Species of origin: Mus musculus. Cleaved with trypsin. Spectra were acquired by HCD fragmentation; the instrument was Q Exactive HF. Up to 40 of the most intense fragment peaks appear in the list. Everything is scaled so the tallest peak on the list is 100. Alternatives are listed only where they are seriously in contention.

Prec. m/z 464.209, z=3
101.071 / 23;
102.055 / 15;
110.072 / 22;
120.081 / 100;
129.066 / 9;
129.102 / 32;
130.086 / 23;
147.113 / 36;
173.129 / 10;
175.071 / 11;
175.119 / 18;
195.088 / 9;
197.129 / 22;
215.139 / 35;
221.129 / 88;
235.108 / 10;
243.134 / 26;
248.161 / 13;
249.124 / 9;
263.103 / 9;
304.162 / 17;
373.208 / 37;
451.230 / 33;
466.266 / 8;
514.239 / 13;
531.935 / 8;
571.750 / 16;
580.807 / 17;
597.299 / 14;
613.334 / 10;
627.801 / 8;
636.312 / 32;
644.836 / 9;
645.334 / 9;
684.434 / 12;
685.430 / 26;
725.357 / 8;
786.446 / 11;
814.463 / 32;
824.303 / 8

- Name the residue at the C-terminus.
  Lysine, written K.

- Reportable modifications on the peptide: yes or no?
  No modifications to list.

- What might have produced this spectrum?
  TFDSSCHFFATK, high

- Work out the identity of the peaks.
  110.072  H immonium
120.081  F immonium
129.102  y1-H2O
130.086  y1-NH3
147.113  y1
221.129  a2
248.161  y2
249.124  b2
466.266  y4
514.239  y9++
571.750  y10++
613.334  y5

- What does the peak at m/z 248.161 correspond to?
  m/z 248.161 is assigned as y2, that is, the last 2 residues (TK), charge 1+.